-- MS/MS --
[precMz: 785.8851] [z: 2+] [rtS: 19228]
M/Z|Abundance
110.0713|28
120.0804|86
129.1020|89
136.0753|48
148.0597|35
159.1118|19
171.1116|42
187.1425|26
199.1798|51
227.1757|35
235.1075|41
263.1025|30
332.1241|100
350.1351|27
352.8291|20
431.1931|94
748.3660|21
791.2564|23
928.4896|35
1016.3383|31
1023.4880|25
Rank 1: DFSVVFQTLKEEE
ID confidence: 90%
Mods: none
Mass error: -0.4 ppm
Bond coverage: 5 of 12
Protein match: 3-hydroxyisobutyrate dehydrogenase, mitochondrial (TRIADDRAFT_50898, B3S8J7)
Position in protein: 273-285
Measured neutral mass: 1569.756 Da
Order taken from the database: D1-F2, F6-Q7, T8-E12
Fragment ions: 332.1241 is b3-H2O, 431.1931 is b4-H2O, 120.0804 is Imm-F, 235.1075 is a2, 148.0597 is y1, 263.1025 is b2, 350.1351 is b3, 1023.4880 is y8, 748.3660 is y6

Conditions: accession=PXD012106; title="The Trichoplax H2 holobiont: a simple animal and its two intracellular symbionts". The sample derives from Trichoplax sp. H2. Sample details: material: whole animals. The protease here was trypsin. Precursors were fragmented using HCD; instrument: Q Exactive.